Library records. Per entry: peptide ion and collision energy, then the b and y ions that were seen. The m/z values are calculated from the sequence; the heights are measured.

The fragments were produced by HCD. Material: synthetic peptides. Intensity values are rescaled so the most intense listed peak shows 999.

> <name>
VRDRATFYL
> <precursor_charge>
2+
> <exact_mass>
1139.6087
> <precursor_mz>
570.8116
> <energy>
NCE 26
#m/e|Relative|Annotation
505.264|999|b8^2
371.204|943|b3
770.420|746|y6
885.446|705|y7
295.165|697|y2
132.102|307|y1
256.177|266|b2
423.733|259|b7^2
527.305|185|b4
350.198|140|b6^2
521.277|112|y8^2
264.156|83|b4^2
442.234|77|y3

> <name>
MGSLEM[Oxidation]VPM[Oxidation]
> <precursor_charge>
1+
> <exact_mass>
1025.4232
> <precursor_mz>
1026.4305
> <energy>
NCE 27
#m/e|Relative|Annotation
764.332|999|b7
263.106|799|y2
665.263|454|b6
362.174|149|y3
518.228|130|b5
509.210|65|y4
166.053|52|y1
276.101|48|b3
638.252|25|y5
389.185|23|b4

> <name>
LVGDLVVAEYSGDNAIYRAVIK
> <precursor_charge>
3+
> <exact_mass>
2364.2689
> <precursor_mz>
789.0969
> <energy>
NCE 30
#m/e|Relative|Annotation
1077.066|999|y20^2
884.965|901|y16^2
835.431|643|y15^2
385.208|551|b4
213.160|513|b2
934.499|481|y17^2
260.197|246|y2
735.391|238|y13^2
1306.711|233|y12
991.041|203|y18^2
498.292|198|b5
147.113|162|y1
597.361|160|b6
1047.631|136|y9
1669.854|128|y15
653.859|110|y12^2
799.912|109|y14^2
1469.775|106|y13
270.181|88|b3

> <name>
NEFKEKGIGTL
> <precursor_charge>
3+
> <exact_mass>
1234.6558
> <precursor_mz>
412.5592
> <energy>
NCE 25
#m/e|Relative|Annotation
132.102|999|y1
244.093|391|b2
552.788|252|b10^2
496.792|196|y9^2
233.150|127|y2
403.255|100|y4
391.161|82|b3
561.314|79|y10^2
717.414|79|y7
502.264|59|b9^2
588.372|28|y6
648.299|28|b5

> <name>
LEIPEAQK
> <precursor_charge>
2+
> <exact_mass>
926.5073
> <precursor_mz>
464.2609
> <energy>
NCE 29
#m/e|Relative|Annotation
572.304|999|y5
243.134|889|b2
685.388|478|y6
814.430|128|y7
343.198|82|y6^2
346.208|70|y3
286.656|64|y5^2
147.113|59|y1
356.218|58|b3
475.251|28|y4
275.171|24|y2
582.313|12|b5
407.719|9|y7^2